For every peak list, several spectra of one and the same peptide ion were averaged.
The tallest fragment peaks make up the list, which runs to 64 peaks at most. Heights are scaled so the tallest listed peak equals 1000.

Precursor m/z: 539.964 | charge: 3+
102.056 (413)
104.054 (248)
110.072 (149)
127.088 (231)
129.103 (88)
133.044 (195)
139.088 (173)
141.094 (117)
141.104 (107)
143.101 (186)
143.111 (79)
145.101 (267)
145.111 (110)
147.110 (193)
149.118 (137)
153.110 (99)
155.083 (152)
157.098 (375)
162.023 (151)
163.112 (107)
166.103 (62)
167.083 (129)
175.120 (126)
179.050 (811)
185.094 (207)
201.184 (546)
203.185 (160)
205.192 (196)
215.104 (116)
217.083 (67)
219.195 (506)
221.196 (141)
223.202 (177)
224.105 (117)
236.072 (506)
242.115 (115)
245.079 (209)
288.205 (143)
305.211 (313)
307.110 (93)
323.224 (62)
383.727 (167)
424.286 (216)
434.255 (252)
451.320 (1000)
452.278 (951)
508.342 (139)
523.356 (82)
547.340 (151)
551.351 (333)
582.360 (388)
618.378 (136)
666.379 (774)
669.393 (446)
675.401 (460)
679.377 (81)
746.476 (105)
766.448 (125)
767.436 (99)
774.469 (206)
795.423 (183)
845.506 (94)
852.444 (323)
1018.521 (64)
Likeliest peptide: [iTRAQ8plex]-FVDEGPSMK[iTRAQ8plex]
Probability: 99%
Mods: an iTRAQ 8-plex tag on the N-terminus and an iTRAQ 8-plex tag on K9 | Chemical formula: C58[13C]14H116N16[15N]2O21S | Calculated monoisotopic mass: 1616.8694 Da | Matched intensity: 42% | Protein match: Large ribosomal subunit protein uL22 (rplV, P61175)
Interpreted peaks:
102.056,imm E
104.054,imm M
224.105,int. GPS-H2O
242.115,int. GPS
305.211,tag ion
383.727,y4 2+
424.286,a1
451.320,y1
452.278,b1
523.356,a2
551.351,b2
582.360,y2
666.379,b3
669.393,y3
766.448,y4
767.436,a4
795.423,b4
852.444,b5
1018.521,b7-H2O

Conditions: Source species: Escherichia coli. Ion dissociation was performed by HCD.